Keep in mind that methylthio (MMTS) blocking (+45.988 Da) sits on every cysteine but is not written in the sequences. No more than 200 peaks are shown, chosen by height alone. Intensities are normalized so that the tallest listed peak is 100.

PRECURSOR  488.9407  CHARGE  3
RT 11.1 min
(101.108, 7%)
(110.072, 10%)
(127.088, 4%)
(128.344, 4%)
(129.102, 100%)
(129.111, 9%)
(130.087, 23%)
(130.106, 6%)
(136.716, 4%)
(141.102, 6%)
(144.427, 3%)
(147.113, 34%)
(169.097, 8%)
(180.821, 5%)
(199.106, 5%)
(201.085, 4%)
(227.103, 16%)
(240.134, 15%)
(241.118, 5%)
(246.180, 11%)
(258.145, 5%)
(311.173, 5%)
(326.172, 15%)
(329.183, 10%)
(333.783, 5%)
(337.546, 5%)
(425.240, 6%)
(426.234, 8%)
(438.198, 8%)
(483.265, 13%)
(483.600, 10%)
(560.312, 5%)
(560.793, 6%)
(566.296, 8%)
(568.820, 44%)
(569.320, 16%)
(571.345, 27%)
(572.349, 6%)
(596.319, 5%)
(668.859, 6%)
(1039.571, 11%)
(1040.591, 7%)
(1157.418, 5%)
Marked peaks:
* 129.102 = y1-H2O
* 568.820 = y10++
* 147.113 = y1
* 571.345 = y5
* 130.087 = y1-NH3
* 569.320 = y10++ iso1
* 227.103 = internal-PE
* 326.172 = internal-PEV
* 240.134 = b2-H2O
* 483.265 = p-NH3+++
* 246.180 = y2
* 1039.571 = y9
* 329.183 = b3
* 483.600 = p-NH3+++ iso1
* 566.296 = internal-PPNEK
* 438.198 = internal-PPNE
* 169.097 = internal-AP
* 426.234 = b4
* 101.108 = a1
* 572.349 = y5 iso1
* 141.102 = internal-AP-CO
* 130.106 = y1-H2O iso1
* 668.859 = y12++
* 425.240 = internal-PEVV
* 258.145 = b2
* 560.312 = y10-NH3++
* 241.118 = b2-NH3
* 311.173 = b3-H2O
* 199.106 = internal-PE-CO
* 201.085 = internal-EA
Sequence: KEAPPNEKPEVVK [0.99]
PTMs: none
Chemical formula: C65H109N17O21
Mass error: +1.3 ppm
Explained intensity: 86%
Cleavages seen: 7 of 12
From protein: 40S ribosomal protein S15 (Q0PXY4)
Position in protein: 67-79
Precursor neutral mass: 1463.800 Da
Residues whose order the peaks leave open: P5-K8, P9-V11

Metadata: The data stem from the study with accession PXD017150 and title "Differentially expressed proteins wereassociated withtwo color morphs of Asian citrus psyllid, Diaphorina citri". The sample is from Diaphorina citri. Proteins were proteolysed with trypsin. What were the spectra measured on? Q Exactive.